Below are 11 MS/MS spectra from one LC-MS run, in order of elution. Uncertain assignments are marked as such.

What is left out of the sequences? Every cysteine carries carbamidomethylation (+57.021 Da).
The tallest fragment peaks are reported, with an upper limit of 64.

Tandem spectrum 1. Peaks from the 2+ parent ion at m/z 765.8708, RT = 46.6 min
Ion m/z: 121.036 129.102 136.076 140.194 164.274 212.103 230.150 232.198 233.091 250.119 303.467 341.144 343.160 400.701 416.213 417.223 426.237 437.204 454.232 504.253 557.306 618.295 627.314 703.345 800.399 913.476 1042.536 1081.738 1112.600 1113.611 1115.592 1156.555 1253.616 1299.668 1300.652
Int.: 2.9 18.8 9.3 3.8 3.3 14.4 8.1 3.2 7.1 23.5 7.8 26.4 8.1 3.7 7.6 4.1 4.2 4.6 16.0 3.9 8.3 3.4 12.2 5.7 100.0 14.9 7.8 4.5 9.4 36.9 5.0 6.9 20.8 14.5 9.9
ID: NYPNELPAQSQNR (prob. 99%)
Explained intensity: 57%; Taxon: Bacillus atrophaeus; Precursor neutral mass: 1529.727 Da
Annotation: 136.076 -> Y immonium | 212.103 -> int(PN) | 250.119 -> a2 | 341.144 -> int(PNE) | 400.701 -> y7^2 | 417.223 -> y3 | 504.253 -> y4 | 627.314 -> y11^2 | 703.345 -> y6 | 800.399 -> y7 | 913.476 -> y8 | 1042.536 -> y9 | 1156.555 -> y10 | 1253.616 -> y11

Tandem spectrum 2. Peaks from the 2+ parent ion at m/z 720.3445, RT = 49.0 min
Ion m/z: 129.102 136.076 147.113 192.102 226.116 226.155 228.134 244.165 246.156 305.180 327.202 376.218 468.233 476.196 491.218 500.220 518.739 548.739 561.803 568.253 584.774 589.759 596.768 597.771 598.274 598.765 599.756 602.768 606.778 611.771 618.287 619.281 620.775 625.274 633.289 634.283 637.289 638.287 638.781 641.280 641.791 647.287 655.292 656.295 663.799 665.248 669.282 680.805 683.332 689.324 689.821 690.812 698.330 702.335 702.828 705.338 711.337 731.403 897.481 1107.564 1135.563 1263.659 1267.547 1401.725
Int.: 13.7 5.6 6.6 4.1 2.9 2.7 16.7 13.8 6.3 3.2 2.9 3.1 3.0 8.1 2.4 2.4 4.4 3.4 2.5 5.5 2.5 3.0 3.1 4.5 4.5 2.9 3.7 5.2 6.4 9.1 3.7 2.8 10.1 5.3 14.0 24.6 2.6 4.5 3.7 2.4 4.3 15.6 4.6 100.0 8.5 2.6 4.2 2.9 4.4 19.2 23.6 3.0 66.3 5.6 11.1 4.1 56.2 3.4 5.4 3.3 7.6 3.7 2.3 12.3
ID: INVNTENQIASAK with a calcium ion in place of two protons (+37.947 Da); the site is not settled (prob. 75%)
Precursor neutral mass: 1438.674 Da
Annotation: 129.102 -> y1-H2O | 147.113 -> y1 | 228.134 -> b2 | 305.180 -> y3 | 327.202 -> b3 | 376.218 -> y4 | 491.218 -> y9-H2O^2 | 500.220 -> y9^2 | 597.771 -> y11-H2O^2 | 598.274 -> y11-H2O^2 iso1 | 606.778 -> y11^2 | 655.292 -> y12-NH3^2 | 663.799 -> y12^2 | 711.337 -> parent-H2O^2 | 731.403 -> y7

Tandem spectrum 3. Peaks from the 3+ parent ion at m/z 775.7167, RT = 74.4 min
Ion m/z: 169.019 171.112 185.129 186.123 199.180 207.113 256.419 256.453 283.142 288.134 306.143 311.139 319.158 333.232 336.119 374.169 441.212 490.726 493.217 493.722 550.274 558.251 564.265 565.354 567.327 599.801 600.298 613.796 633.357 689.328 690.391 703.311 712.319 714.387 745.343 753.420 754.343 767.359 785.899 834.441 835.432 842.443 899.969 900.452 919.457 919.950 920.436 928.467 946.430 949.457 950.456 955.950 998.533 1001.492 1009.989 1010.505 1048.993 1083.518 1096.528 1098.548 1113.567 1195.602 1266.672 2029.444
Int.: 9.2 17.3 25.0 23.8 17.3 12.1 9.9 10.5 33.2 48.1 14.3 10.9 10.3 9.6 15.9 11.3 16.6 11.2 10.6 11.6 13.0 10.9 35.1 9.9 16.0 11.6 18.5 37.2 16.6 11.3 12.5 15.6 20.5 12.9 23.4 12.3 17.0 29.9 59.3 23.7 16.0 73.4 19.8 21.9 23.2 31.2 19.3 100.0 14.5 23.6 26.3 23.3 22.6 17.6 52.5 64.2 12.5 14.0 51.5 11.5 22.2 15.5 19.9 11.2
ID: ASFYGDLGTNGKDGVQFYTRK as its M+1 isotope (prob. 99%)
Explained intensity: 48%; Taxon: Bacillus atrophaeus; Precursor neutral mass: 2324.128 Da (M+1 peak)
Annotation: 171.112 -> int(LG) | 186.123 -> int(GK) | 283.142 -> int(FY-CO) | 288.134 -> b3-H2O | 306.143 -> b3 | 311.139 -> int(FY) | 336.119 -> int(YGD) | 567.327 -> y4 | 714.387 -> y5 | 754.343 -> b7 | 785.899 -> y14^2 | 842.443 -> y6 | 899.969 -> y16^2 | 919.457 -> y17-H2O^2 | 919.950 -> y17-NH3^2 | 928.467 -> y17^2 | 998.533 -> y8 | 1001.492 -> y18-NH3^2 | 1009.989 -> y18^2 | 1083.518 -> y19^2 | 1096.528 -> y9-NH3 | 1113.567 -> y9

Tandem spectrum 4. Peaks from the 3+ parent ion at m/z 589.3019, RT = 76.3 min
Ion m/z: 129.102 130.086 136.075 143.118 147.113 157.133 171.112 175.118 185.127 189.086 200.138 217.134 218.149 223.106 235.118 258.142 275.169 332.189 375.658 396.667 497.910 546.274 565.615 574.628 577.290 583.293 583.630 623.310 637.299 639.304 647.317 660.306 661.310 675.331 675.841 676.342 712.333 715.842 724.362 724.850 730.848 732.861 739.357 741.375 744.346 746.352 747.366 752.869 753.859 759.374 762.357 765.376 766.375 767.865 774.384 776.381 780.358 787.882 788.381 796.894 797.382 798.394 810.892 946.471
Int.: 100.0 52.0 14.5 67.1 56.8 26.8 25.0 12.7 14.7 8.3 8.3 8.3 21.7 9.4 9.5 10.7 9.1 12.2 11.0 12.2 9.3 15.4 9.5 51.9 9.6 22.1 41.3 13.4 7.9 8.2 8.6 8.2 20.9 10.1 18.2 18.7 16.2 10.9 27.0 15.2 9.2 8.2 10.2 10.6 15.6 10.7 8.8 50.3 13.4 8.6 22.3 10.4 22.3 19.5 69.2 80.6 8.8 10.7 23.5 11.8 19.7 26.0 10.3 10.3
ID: AVSNPERPFTAIIGGAK + a calcium ion in place of two protons (+37.947 Da) (site open) (prob. 90%)
Taxon: Bacillus atrophaeus; Precursor neutral mass: 1764.884 Da
Annotation: 129.102 -> y1-H2O | 130.086 -> y1-NH3 | 143.118 -> a2 | 147.113 -> y1 | 171.112 -> b2 | 200.138 -> y2-H2O | 218.149 -> y2 | 258.142 -> b3 | 275.169 -> y3 | 332.189 -> y4 | 396.667 -> b7^2 | 565.615 -> y16^3 | 583.293 -> parent-H2O^3 | 583.630 -> parent-NH3^3 | 661.310 -> b12^2 | 746.352 -> b14^2 | 798.394 -> y15^2

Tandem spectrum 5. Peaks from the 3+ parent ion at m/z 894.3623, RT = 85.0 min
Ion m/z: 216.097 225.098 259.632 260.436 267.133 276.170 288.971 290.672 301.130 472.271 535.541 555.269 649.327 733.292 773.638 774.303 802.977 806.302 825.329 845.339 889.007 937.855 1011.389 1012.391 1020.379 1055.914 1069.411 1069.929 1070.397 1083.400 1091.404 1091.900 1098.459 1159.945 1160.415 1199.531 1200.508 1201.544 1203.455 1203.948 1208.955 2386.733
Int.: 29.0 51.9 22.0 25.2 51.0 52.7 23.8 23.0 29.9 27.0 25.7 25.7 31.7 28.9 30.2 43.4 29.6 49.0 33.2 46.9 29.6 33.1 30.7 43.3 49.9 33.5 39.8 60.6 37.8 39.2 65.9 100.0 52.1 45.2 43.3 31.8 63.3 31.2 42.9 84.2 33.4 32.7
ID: FKSHCFYQPTAETCENVYNTF with a calcium ion in place of two protons (+37.947 Da); the site is not settled (prob. 40%)
Precursor neutral mass: 2680.065 Da
Annotation: 267.133 -> y2 | 276.170 -> b2 | 845.339 -> y20^3 | 1011.389 -> b16-NH3^2 | 1069.411 -> b17^2 | 1159.945 -> y18^2 | 1203.455 -> y19^2 | 1203.948 -> y19^2 iso1

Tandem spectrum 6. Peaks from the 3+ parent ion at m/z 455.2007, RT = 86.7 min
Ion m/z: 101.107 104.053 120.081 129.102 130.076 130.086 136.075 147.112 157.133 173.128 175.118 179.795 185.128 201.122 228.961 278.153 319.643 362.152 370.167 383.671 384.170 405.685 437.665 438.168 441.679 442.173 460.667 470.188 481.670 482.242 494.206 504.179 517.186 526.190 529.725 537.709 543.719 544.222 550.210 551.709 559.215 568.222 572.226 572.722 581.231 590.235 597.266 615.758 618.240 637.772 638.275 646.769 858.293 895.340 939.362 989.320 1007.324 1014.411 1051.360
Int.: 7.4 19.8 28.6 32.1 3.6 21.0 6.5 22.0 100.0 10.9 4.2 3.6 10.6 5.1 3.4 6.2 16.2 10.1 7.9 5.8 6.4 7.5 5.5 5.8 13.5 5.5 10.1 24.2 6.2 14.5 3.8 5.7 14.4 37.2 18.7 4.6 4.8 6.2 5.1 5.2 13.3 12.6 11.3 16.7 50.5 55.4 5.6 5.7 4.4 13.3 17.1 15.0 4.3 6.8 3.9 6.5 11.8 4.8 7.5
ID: ALSLNETDGFMK, carrying a calcium ion in place of two protons (+37.947 Da) at an undetermined site (prob. 90%)
Taxon: Bacillus atrophaeus; Precursor neutral mass: 1362.580 Da
Annotation: 101.107 -> K immonium | 104.053 -> M immonium | 120.081 -> F immonium | 129.102 -> y1-H2O | 130.086 -> y1-NH3 | 147.112 -> y1 | 157.133 -> a2 | 173.128 -> int(LS-CO) | 185.128 -> b2 | 201.122 -> int(LS) | 278.153 -> y2 | 482.242 -> y4 | 537.709 -> y9-H2O^2 | 581.231 -> y10-H2O^2 | 590.235 -> y10^2 | 597.266 -> y5 | 637.772 -> y11-H2O^2 | 638.275 -> y11-H2O^2 iso1 | 939.362 -> b9

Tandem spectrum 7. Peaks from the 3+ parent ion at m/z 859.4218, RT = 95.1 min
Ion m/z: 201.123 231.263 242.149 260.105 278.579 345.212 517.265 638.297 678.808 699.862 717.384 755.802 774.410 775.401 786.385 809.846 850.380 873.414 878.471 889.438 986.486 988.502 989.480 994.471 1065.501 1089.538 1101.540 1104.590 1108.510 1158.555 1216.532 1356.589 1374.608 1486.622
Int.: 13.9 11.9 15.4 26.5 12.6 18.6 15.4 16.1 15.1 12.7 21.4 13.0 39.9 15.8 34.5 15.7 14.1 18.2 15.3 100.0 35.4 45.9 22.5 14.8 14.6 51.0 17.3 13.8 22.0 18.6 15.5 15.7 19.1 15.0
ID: CINRLESIDDGTLTVN[+0.9840]GTVINDR (prob. 90%)
Explained intensity: 60%; Taxon: Bacillus atrophaeus; Precursor neutral mass: 2575.244 Da
Annotation: 201.123 -> int(SI) | 517.265 -> y4 | 678.808 -> b12-H2O^2 | 717.384 -> y6 | 774.410 -> y7 | 786.385 -> b6 | 873.414 -> b7 | 889.438 -> y8 | 986.486 -> b8 | 988.502 -> y9 | 1089.538 -> y10 | 1101.540 -> b9 | 1216.532 -> b10 | 1356.589 -> b12-H2O | 1374.608 -> b12

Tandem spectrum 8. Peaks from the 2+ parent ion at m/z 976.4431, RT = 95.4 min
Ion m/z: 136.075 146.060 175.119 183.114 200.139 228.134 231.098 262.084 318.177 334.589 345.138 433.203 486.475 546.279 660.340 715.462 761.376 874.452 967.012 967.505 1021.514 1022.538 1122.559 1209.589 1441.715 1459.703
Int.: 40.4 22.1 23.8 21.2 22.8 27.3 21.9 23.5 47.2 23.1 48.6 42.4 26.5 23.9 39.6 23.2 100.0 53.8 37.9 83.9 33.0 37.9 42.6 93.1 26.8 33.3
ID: TENM[+15.9949]SYSTFITNLDNGK as its M+1 isotope (prob. 99%)
Explained intensity: 71%; Taxon: Bacillus atrophaeus; Precursor neutral mass: 1950.872 Da (M+1 peak)
Annotation: 136.075 -> Y immonium | 200.139 -> int(NL-CO) | 228.134 -> int(NL) | 231.098 -> b2 | 262.084 -> int(NM[+15.9949]) | 318.177 -> y3 | 345.138 -> b3 | 433.203 -> y4 | 546.279 -> y5 | 660.340 -> y6 | 761.376 -> y7 | 874.452 -> y8 | 1021.514 -> y9 | 1122.559 -> y10 | 1209.589 -> y11 | 1441.715 -> y13-H2O | 1459.703 -> y13

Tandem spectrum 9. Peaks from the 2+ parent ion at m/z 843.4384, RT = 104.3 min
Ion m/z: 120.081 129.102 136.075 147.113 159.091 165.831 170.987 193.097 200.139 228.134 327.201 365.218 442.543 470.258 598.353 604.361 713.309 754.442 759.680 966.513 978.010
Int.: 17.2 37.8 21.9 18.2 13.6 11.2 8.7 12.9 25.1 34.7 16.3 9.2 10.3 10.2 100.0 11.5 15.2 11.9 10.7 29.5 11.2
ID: NIVFNMPDGVPPAVSK as its M+1 isotope (prob. 80%) or NIVFN[+0.9840]MPDGVPPAVSK (prob. 5%)
Taxon: Bacillus atrophaeus; Precursor neutral mass: 1684.862 Da (M+1 peak)
Annotation under the best match: 120.081 -> F immonium | 129.102 -> y1-H2O | 147.113 -> y1 | 200.139 -> a2 | 228.134 -> b2 | 327.201 -> b3 | 365.218 -> int(VPPA) | 598.353 -> y6 | 754.442 -> y8 | 966.513 -> y10

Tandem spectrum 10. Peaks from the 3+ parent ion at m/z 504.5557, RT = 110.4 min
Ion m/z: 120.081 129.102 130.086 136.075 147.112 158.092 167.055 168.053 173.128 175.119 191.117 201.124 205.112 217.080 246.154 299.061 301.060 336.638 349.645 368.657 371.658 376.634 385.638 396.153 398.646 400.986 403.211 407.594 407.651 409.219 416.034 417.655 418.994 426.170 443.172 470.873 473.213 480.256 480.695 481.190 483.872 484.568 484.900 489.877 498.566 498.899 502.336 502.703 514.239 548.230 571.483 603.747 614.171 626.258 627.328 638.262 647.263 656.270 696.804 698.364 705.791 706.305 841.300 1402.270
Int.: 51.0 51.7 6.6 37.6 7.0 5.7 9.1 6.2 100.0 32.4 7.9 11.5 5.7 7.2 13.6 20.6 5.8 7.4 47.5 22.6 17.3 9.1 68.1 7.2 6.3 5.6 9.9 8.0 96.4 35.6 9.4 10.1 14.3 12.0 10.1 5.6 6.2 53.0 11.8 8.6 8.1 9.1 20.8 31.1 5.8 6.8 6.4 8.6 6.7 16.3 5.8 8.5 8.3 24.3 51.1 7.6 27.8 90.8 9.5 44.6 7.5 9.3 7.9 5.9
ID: TVSEMIDAFAYAR with a calcium ion in place of two protons (+37.947 Da); the site is not settled (prob. 90%)
Taxon: Bacillus atrophaeus; Precursor neutral mass: 1510.645 Da
Annotation: 120.081 -> F immonium | 136.075 -> Y immonium | 158.092 -> y1-NH3 | 173.128 -> a2 | 175.119 -> y1 | 201.124 -> b2 | 205.112 -> y3^2 | 217.080 -> int(SE) | 246.154 -> y2 | 409.219 -> y3 | 417.655 -> y7-NH3^2 | 426.170 -> y7^2 | 470.873 -> y12^3 | 480.256 -> y4 | 548.230 -> b5 | 603.747 -> y10-H2O^2 | 627.328 -> y5 | 647.263 -> y11-H2O^2 | 656.270 -> y11^2 | 696.804 -> y12-H2O^2 | 698.364 -> y6 | 705.791 -> y12^2

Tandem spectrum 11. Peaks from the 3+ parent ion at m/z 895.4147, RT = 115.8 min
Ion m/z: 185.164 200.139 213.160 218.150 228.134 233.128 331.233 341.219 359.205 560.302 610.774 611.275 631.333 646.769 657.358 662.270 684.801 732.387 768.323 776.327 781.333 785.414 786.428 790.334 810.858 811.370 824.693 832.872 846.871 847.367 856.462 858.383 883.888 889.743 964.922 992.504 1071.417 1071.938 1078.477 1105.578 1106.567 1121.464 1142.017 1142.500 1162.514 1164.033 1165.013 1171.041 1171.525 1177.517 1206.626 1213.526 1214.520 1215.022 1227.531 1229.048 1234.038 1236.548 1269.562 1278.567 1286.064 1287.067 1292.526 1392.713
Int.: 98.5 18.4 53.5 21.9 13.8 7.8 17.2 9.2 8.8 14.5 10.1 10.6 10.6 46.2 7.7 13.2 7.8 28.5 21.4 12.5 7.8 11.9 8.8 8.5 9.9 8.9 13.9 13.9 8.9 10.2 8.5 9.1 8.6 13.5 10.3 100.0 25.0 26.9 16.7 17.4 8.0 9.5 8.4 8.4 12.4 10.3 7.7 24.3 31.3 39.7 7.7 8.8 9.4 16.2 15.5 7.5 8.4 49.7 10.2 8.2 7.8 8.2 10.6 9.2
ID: IVMGQNLYGYDWTLPYTAGGDLAK plus a calcium ion in place of two protons (+37.947 Da), site not determined (prob. 90%)
Taxon: Bacillus atrophaeus; Precursor neutral mass: 2683.222 Da
Annotation: 185.164 -> a2 | 200.139 -> y2-H2O | 213.160 -> b2 | 218.150 -> y2 | 228.134 -> int(NL) | 331.233 -> y3 | 560.302 -> y6 | 631.333 -> y7 | 732.387 -> y8 | 824.693 -> y22^3 | 889.743 -> parent-NH3^3 | 964.922 -> y17^2 | 992.504 -> y10 | 1078.477 -> y19^2 | 1105.578 -> y11 | 1142.500 -> y20^2 | 1162.514 -> y21-NH3^2 | 1171.041 -> y21^2 | 1206.626 -> y12 | 1227.531 -> y22-H2O^2 | 1236.548 -> y22^2 | 1286.064 -> y23^2 | 1292.526 -> b11 | 1392.713 -> y13

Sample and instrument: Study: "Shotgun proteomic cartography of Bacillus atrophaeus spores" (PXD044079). The origin of the sample is Bacillus atrophaeus ATCC 9372. The proteins underwent trypsin digestion. The mass spectrometer was Q Exactive HF.